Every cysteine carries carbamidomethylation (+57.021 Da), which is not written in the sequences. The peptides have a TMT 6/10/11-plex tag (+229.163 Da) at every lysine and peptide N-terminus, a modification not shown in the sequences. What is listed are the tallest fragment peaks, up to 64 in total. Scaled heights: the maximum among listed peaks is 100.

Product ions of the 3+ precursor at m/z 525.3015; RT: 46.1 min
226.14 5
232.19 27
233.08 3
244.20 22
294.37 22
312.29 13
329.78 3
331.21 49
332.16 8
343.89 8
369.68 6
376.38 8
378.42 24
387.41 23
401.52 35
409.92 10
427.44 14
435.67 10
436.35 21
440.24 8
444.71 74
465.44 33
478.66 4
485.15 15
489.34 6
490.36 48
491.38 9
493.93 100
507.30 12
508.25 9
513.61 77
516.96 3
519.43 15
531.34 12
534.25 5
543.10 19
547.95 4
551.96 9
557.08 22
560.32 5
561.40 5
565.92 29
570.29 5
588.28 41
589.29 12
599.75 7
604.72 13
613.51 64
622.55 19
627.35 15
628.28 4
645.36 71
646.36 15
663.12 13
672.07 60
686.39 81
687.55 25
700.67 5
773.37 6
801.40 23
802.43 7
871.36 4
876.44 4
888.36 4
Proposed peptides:
1. FLPVDQGGSLVGR	99%
Modified residues: only the fixed ones; Error: -0.0 ppm; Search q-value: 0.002; Measured neutral mass: 1572.883 Da
Labelled peaks:
232.19  y2
331.21  y3
387.41  y8++
444.71  y9++
465.44  b6++
490.36  b2
491.38  b2 13C
493.93  b7++
513.61  b8-H2O++
519.43  prec-H2O+++
531.34  y5
543.10  y11++
557.08  b9-H2O++
565.92  b9++
588.28  y6
589.29  y6 13C
613.51  b10-H2O++
622.55  b10++
645.36  y7
646.36  y7 13C
663.12  b11-H2O++
672.07  b11++
686.39  b4
687.55  b4 13C
700.67  b12++
773.37  y8
801.40  b5
802.43  b5 13C
888.36  y9

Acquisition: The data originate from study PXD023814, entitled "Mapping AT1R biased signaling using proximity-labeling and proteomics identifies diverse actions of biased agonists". The sample was sourced from Homo sapiens. The sample: material: cells (streptavidin-enriched proximity-labeled proteins); genotype: doxycycline-inducible AT1R-APEX overexpression; extract: biotin-streptavidin enrichment; method: TMT multiplexed labeling, Orbitrap. Cleavage enzyme: trypsin. Spectra were acquired by CID fragmentation. Expect fragment mass errors of up to 0.5 m/z.